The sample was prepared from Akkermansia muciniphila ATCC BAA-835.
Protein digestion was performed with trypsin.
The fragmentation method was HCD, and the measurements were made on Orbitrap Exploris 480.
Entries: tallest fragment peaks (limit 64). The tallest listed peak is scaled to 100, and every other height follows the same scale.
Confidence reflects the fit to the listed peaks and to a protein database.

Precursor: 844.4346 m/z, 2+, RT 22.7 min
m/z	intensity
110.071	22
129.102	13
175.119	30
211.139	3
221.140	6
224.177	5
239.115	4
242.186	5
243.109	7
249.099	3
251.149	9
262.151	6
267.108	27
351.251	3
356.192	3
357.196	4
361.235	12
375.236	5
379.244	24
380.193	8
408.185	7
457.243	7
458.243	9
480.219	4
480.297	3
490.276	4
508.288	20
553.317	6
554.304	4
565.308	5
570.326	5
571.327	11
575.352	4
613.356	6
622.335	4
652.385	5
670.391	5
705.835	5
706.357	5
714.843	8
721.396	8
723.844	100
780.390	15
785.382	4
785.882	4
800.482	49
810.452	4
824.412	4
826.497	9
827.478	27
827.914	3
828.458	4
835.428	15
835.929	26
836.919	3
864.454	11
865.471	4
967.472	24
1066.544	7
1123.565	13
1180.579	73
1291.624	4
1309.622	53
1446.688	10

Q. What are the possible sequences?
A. KLHEGGVCGTMSLISR
P(correct): 99%
Competing matches: none close

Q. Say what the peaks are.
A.
immonium H 110.07
y1 175.12
b2-H2O 224.18
HE-CO internal 239.12
b2 242.19
HE-H2O internal 249.10
LH internal 251.15
y2 262.15
HE internal 267.11
a3 351.25
b3-H2O 361.24
y3 375.24
b3 379.24
LHE internal 380.19
a4 480.30
b4-H2O 490.28
b4 508.29
b5 565.31
y5 575.35
b6 622.34
y14-H2O(2+) 714.84
b7 721.40
y14(2+) 723.84
y15(2+) 780.39
b8 824.41
prec-H2O(2+) 835.43
prec-NH3(2+) 835.93
y8 864.45
y9 967.47
y10 1066.54
y11 1123.57
y12 1180.58
y13-H2O 1291.62
y13 1309.62
y14 1446.69

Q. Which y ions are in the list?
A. y1, y2, y3, y5, y8, y9, y10, y11, y12, y13, y14 and y15.

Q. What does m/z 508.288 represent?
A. m/z 508.288 corresponds to b4, i.e. the first 4 residues (KLHE), charge 1+.

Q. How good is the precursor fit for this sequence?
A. We calculate m/z 844.4345, so the error is +0.1 ppm.

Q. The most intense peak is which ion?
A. The peak at m/z 723.844 comes from y14(2+), that is, the last 14 residues (HEGGVCGTMSLISR), charge 2+.